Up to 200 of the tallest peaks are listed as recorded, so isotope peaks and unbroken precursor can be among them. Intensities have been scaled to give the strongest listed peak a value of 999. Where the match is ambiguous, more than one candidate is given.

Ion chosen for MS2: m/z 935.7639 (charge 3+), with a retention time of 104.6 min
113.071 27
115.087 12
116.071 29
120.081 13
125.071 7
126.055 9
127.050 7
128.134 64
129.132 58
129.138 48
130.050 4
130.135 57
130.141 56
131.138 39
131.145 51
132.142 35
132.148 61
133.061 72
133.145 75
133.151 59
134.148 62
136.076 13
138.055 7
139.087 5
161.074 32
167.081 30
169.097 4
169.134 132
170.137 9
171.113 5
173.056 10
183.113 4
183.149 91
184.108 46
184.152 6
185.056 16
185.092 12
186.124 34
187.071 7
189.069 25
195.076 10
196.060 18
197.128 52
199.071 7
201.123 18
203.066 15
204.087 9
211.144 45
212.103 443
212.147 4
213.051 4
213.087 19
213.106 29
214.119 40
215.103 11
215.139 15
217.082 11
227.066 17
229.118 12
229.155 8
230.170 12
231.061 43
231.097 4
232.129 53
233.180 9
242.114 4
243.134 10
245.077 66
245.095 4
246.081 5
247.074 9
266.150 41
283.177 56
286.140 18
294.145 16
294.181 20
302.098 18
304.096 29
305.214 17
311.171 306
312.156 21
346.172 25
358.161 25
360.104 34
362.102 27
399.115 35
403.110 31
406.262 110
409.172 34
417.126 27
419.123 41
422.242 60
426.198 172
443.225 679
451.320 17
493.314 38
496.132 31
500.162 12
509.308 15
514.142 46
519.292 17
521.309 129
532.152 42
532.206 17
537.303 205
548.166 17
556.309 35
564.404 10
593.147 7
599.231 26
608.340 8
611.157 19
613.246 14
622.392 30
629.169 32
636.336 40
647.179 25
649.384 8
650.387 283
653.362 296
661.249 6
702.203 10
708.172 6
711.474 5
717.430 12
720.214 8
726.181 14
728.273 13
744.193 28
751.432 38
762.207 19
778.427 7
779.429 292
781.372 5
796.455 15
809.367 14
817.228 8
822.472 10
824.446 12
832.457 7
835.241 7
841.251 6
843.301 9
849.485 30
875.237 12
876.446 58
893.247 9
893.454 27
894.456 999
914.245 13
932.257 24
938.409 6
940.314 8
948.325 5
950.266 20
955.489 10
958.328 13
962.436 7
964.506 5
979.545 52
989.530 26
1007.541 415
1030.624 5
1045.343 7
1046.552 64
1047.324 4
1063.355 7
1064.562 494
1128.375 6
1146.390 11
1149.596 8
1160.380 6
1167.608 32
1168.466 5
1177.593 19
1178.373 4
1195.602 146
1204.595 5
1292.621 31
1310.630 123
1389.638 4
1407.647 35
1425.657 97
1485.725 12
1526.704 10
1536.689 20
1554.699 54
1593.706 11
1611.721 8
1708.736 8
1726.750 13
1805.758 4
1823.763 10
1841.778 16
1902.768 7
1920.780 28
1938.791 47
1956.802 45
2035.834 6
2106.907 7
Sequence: [+304.2071]-TMLEDLGMDDEGDDDPVPLPNVN (confident, 99%)
Elemental formula: C111[13C]7H186N26[15N]2O46S2; Calculated mass: 2804.2693 Da; Mass error: +0.2 ppm; Observed mass: 2804.270 Da; Order not fixed by the main ion series: P16-V17, V22-N23
Assigned peaks: 128.134: tag reporter; 129.132: tag reporter; 129.138: tag reporter; 130.135: tag reporter; 130.141: tag reporter; 131.138: tag reporter; 131.145: tag reporter; 132.142: tag reporter; 132.148: tag reporter; 133.145: tag reporter; 133.151: tag reporter; 134.148: tag reporter; 161.074: internal GM-28; 169.134: internal PV-28; 170.137: internal PV-28 isotope; 171.113: internal LG; 173.056: internal GD; 183.149: internal PL-28; 184.108: internal PN-28; 184.152: internal PL-28 isotope; 185.092: internal DP-28; 187.071: internal EG; 189.069: internal GM; 197.128: internal PV; 201.123: internal DL-28; 203.066: internal DD-28; 211.144: internal PL; 212.103: internal PN; 212.147: internal PL isotope; 213.087: internal DP; 214.119: y(2)-18; 215.103: y(2)-17; 215.139: internal LE-28; 217.082: internal ED-28; 227.066: internal ED-18; 229.118: internal DL; 231.061: internal DD; 232.129: y(2); 243.134: internal LE; 245.077: internal ED; 246.081: internal ED isotope; 247.074: internal MD; 286.140: internal DLG; 294.181: internal PVP; 302.098: internal DEG; 304.096: internal GMD; 305.214: whole tag; 311.171: internal PNV; 312.156: internal DPV; 346.172: y(3); 358.161: internal LED; 360.104: internal DDE; 362.102: internal MDD; 403.110: internal GDDD; 406.262: b(1); 417.126: internal DDEG; 419.123: internal GMDD; 422.242: internal PLPN; 426.198: y(4)-17; 443.225: y(4); 509.308: a(2); 519.292: b(2)-18; 521.309: internal PLPNV; 537.303: b(2); 556.309: y(5); 622.392: a(3); 636.336: y(6)-17; 650.387: b(3); 653.362: y(6); 751.432: a(4); 779.429: b(4); 832.457: y(8)-17; 849.485: y(8); 876.446: b(5)-18; 894.456: b(5); 964.506: y(9); 979.545: a(6); 989.530: b(6)-18; 1007.541: b(6); 1046.552: b(7)-18; 1064.562: b(7); 1167.608: a(8); 1177.593: b(8)-18; 1195.602: b(8); 1292.621: b(9)-18; 1310.630: b(9); 1407.647: b(10)-18; 1425.657: b(10); 1526.704: a(11); 1536.689: b(11)-18; 1554.699: b(11); 1593.706: b(12)-18; 1611.721: b(12); 1708.736: b(13)-18; 1726.750: b(13); 1823.763: b(14)-18; 1841.778: b(14); 1938.791: b(15)-18; 1956.802: b(15); 2035.834: b(16)-18

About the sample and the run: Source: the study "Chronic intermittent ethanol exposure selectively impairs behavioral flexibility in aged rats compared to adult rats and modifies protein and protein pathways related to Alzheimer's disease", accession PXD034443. This one is from Rattus norvegicus. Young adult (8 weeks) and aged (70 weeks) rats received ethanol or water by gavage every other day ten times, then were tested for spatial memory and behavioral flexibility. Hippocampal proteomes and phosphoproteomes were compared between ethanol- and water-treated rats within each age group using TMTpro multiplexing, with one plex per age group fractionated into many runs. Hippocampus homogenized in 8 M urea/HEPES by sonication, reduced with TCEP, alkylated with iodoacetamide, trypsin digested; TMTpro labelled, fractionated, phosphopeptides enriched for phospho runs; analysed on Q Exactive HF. Sample conditions: material: hippocampus; time: aged (70 weeks old at start); tmt mix: ethanol gavage and water gavage rats; fraction: 8. Protease used: trypsin. Analysis was carried out on Q Exactive HF.